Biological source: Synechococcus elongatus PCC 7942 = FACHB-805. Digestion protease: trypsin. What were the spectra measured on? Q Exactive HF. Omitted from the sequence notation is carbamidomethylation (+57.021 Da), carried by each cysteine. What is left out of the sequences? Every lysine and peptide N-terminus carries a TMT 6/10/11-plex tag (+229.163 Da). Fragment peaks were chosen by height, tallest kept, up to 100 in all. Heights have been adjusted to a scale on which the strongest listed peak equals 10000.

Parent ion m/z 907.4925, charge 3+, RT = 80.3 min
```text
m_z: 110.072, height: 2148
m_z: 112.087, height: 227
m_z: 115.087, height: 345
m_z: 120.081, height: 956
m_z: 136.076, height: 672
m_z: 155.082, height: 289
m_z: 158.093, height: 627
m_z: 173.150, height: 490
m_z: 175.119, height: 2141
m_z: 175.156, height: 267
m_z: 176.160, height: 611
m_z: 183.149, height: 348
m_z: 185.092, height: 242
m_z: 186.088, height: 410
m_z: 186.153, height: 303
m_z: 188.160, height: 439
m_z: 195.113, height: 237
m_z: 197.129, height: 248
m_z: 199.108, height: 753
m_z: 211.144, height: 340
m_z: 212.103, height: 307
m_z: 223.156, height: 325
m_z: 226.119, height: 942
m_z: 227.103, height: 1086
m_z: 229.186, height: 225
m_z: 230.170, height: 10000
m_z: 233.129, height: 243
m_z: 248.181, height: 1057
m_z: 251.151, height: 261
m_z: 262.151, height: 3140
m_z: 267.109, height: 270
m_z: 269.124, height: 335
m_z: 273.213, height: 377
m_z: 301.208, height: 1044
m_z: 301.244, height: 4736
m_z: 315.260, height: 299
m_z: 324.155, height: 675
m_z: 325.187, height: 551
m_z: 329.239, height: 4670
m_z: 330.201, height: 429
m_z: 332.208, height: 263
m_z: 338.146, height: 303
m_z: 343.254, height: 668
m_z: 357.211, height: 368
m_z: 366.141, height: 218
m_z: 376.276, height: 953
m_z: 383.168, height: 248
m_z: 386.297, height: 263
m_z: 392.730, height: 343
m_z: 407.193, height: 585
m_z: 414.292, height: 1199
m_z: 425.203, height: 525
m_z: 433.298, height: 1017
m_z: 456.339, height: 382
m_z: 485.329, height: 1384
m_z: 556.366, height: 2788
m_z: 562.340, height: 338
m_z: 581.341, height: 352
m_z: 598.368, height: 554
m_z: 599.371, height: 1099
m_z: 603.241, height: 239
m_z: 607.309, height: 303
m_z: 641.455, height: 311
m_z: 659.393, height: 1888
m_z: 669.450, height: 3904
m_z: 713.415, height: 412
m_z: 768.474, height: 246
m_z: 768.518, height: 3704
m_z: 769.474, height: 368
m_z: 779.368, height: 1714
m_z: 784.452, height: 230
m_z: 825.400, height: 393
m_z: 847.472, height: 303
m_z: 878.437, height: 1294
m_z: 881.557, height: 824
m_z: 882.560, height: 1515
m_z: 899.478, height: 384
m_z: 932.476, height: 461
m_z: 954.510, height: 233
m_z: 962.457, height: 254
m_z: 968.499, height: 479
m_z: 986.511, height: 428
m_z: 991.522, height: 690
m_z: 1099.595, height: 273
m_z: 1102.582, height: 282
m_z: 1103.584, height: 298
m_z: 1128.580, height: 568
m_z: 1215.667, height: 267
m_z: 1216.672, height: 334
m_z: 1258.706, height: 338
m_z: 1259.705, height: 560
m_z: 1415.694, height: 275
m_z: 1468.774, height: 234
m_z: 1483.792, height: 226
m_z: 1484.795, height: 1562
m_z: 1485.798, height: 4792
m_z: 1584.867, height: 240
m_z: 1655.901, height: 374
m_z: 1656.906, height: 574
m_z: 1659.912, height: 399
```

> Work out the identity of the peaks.
175.119: y1+
262.151: y2+
779.368: y7+
878.437: y8+
991.522: y9+
1128.580: y10+
1415.694: y13+
301.208: b1+
414.292: b2+
485.329: b3+
556.366: b4+
669.450: b5+
768.518: b6+
158.093: y1-NH3+
273.213: a1+
386.297: a2+
641.455: a5+
324.155: int(PPE)
338.146: int(AEH)
425.203: int(PPET)
110.072: imm. H
112.087: imm. R-NH3
120.081: imm. F
230.170: tag ion

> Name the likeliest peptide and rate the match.
AIAALVPPETLSAEHIVPSAFDSR
Assignment confidence: fairly high
Close rivals: -
Probable second peptide in the scan: VPEFNDLGLPQVVR, 2+, precursor 906.51. Ions: y5+ 598.368, y7+ 768.474, y8+ 881.557, y13+ 1483.792